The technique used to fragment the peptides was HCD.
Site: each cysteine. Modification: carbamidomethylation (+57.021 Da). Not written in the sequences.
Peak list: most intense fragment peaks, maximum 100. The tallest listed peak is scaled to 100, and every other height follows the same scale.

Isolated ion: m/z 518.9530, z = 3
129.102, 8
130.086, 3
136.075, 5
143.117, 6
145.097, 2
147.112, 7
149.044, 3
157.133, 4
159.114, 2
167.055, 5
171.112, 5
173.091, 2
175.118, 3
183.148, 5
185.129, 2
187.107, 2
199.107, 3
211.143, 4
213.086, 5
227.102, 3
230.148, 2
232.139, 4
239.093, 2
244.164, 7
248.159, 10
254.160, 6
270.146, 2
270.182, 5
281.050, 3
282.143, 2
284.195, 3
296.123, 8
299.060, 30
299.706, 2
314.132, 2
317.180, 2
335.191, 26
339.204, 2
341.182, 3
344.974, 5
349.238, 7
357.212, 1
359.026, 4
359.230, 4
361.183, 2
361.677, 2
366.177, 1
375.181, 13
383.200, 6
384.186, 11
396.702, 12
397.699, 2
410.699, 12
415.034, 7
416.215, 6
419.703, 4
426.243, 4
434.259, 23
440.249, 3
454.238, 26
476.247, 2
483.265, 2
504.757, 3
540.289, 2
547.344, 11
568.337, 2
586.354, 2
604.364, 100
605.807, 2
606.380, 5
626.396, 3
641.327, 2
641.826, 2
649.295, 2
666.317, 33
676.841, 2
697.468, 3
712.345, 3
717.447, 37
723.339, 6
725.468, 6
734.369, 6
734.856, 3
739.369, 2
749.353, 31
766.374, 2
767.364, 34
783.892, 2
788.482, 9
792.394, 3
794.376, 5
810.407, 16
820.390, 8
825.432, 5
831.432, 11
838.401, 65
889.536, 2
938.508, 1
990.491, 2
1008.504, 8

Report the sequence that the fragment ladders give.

The precursor ion (m/z 518.9530, charge 3+) has a neutral mass of 1553.837 Da.

From the C-terminus, the y series, with water plus one proton (19.018) as its origin:
y1 147.112: +128.094 = K
y2 248.159: +101.047 = T
y3 335.191: +87.032 = S
y4 434.259: +99.068 = V
y5 547.344: +113.085 = L/I
y6 604.364: +57.020 = G
y7 717.447: +113.083 = L/I
y8 788.482: +71.035 = A
y9 889.536: +101.054 = T
MH+ exceeds the last y ion by 665.31, corresponding to an unresolved gap

b series (read from the N-terminus; start 1.007, a proton):
b2 254.160: +253.153 = a gap that could be P + R
b3 383.200: +129.040 = E
b4 454.238: +71.038 = A
b6 666.317: +212.079 = a gap that could be D + P
b7 767.364: +101.047 = T
b8 838.401: +71.037 = A
b10 1008.504: +170.103 = a gap that could be A + V, or G + L/I

From these steps alone: <gap 253.153>EA<gap 212.079>TALGLVSTK. Read L as L or I.

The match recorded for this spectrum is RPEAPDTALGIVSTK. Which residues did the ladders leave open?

RP weighs 253.154, for the gap of 253.153.
PD weighs 212.080, for the gap of 212.079.
Peptide mass: 1553.841 Da (calculated).

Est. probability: 99%
Peak labels: 129.102 y1-H2O | 130.086 y1-NH3 | 143.117 internal-LG-CO | 145.097 internal-TA-CO | 147.112 y1 | 157.133 internal-AL-CO | 171.112 internal-LG | 173.091 internal-TA | 185.129 internal-AL | 187.107 internal-VS | 199.107 internal-PE-CO | 213.086 internal-PD | 227.102 internal-PE | 230.148 y2-H2O | 248.159 y2 | 254.160 b2 | 270.182 internal-GIV | 284.195 internal-LGI | 296.123 internal-PDT-H2O | 314.132 internal-PDT | 317.180 y3-H2O | 335.191 y3 | 357.212 internal-GIVS | 359.230 y7²⁺ | 366.177 b3-NH3 | 375.181 b7-H2O²⁺ | 383.200 b3 | 384.186 b7²⁺ | 410.699 b8-H2O²⁺ | 419.703 b8²⁺ | 426.243 a4 | 434.259 y4 | 454.238 b4 | 476.247 b9²⁺ | 504.757 b10²⁺ | 547.344 y5 | 586.354 y6-H2O | 604.364 y6 | 649.295 b6-NH3 | 666.317 b6 | 717.447 y7 | 739.369 a7 | 749.353 b7-H2O | 767.364 b7 | 788.482 y8 | 810.407 a8 | 820.390 b8-H2O | 838.401 b8 | 889.536 y9 | 990.491 b10-H2O | 1008.504 b10